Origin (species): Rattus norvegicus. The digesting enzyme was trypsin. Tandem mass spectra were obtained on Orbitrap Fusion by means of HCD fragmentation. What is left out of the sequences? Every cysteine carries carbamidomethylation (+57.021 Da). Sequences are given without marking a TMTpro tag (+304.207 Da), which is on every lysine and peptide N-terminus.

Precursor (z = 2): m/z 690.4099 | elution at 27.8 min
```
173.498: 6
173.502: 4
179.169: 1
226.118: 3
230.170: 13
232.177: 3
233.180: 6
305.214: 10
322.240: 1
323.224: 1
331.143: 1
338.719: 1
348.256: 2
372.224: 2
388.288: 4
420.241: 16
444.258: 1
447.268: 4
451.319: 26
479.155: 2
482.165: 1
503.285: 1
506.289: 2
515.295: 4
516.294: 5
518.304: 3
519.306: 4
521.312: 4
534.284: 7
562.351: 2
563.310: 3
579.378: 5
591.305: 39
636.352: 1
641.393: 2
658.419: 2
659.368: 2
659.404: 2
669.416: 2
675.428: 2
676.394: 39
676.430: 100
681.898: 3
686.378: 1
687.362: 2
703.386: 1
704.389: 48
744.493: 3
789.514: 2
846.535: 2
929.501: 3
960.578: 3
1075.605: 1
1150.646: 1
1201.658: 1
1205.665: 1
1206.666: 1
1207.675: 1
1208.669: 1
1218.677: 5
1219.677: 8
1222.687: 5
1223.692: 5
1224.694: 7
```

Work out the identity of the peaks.
y1 at 451.319, y2 at 579.378, y3 at 676.430, y4 at 789.514, y5 at 846.535, y6 at 960.578, b1 at 420.241, b2 at 534.284, b3 at 591.305, b4 at 704.389, b6 at 929.501, y2-NH3 at 562.351, y3-H2O at 658.419, y3-NH3 at 659.404, b4-H2O at 686.378, b4-NH3 at 687.362, a2 at 506.289, a3 at 563.310, a4 at 676.394, parent-NH3²⁺ at 681.898, internal-PQ at 226.118, whole tag at 305.214

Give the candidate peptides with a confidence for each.
DNGIPQK
How sure: 99%
Other possibilities: n/a

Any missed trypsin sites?
No.